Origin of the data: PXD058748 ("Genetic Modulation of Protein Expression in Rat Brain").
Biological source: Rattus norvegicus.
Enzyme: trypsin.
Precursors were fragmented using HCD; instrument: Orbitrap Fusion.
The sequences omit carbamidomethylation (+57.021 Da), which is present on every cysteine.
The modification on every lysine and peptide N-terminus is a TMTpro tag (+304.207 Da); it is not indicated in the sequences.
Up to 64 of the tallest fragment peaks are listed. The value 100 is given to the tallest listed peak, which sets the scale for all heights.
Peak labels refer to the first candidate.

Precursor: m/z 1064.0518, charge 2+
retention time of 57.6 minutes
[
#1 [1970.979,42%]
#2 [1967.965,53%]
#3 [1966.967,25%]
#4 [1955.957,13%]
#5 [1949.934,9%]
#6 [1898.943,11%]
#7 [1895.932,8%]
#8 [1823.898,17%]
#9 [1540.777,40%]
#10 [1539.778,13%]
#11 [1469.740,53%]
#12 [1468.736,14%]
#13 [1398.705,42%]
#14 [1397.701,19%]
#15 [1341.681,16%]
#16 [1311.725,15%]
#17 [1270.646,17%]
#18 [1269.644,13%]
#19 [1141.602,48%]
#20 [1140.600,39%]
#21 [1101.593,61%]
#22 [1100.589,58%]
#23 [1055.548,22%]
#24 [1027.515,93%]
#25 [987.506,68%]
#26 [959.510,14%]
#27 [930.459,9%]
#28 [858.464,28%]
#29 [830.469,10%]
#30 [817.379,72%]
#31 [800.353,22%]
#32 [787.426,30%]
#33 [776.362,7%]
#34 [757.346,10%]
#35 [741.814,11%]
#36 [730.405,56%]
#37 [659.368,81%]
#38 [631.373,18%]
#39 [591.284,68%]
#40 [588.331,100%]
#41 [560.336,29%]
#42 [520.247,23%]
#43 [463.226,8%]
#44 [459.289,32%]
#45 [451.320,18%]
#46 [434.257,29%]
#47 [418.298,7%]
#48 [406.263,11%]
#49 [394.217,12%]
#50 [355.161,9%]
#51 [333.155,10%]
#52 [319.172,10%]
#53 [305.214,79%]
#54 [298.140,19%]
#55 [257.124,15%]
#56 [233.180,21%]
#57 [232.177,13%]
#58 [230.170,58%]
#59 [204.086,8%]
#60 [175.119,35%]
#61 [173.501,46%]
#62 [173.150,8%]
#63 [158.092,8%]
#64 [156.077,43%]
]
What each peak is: y1 = 175.119 | y3 = 319.172 | y5 = 463.226 | y6 = 520.247 | y7 = 591.284 | y9 = 817.379 | y10 = 930.459 | y11 = 1027.515 | y12 = 1140.600 | y13 = 1269.644 | y15 = 1397.701 | y16 = 1468.736 | y17 = 1539.778 | b2 = 459.289 | b3 = 588.331 | b4 = 659.368 | b5 = 730.405 | b6 = 787.426 | b7 = 858.464 | b8 = 987.506 | b9 = 1100.589 | y1-NH3 = 158.092 | y9-NH3 = 800.353 | a3 = 560.336 | a4 = 631.373 | a7 = 830.469 | a8 = 959.510 | precursor-NH3++ = 1055.548 | int. PEA = 298.140 | int. PEAG = 355.161 | intact tag = 305.214 | b9 isotope = 1101.593 | y12 isotope = 1141.602 | y13 isotope = 1270.646
Rank 1: PGEAAGAELPLPEAGGSGSR [confident]
Modified residues: only the fixed ones
Chemical formula: C84[13C]7H148N24[15N]2O32
Share of listed intensity explained: 65%
Cleavages seen: 15 of 19
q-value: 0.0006